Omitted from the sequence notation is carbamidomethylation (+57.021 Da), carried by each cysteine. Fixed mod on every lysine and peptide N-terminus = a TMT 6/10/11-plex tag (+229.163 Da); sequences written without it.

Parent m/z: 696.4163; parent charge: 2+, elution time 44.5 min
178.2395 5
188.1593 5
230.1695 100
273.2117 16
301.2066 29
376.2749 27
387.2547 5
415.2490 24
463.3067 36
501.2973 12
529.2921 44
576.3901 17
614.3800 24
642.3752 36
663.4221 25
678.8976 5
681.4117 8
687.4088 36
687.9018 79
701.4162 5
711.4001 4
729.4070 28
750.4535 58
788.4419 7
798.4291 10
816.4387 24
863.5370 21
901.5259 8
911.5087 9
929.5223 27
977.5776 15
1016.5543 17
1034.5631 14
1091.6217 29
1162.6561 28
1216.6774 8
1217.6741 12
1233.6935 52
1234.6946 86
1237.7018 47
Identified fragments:
230.17 cleaved tag
273.21 a1
301.21 b1
376.27 y1
387.25 a2
415.25 b2
463.31 y2
501.30 a3
529.29 b3
576.39 y3
614.38 a4
642.38 b4
663.42 y4
687.41 precursor-H2O++
687.90 precursor-NH3++
701.42 a5
711.40 b5-H2O
729.41 b5
750.45 y5
788.44 a6
798.43 b6-H2O
816.44 b6
863.54 y6
901.53 a7
911.51 b7-H2O
929.52 b7
977.58 y7
1016.55 b8
1091.62 y8
Possible identities:
1. ANNLSSLSK (0.99)
Calculated mass: 1390.8186 Da | Precursor mass error: -0.4 ppm | Share of listed intensity explained: 74% | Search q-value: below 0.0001 | Protein's organism: Felis catus | Residues whose order the peaks leave open: none

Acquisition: In terms of species, the sample is from Felis catus. Sample details: material: kidney cortex. Enzyme: trypsin. MS instrument: Orbitrap Fusion Lumos.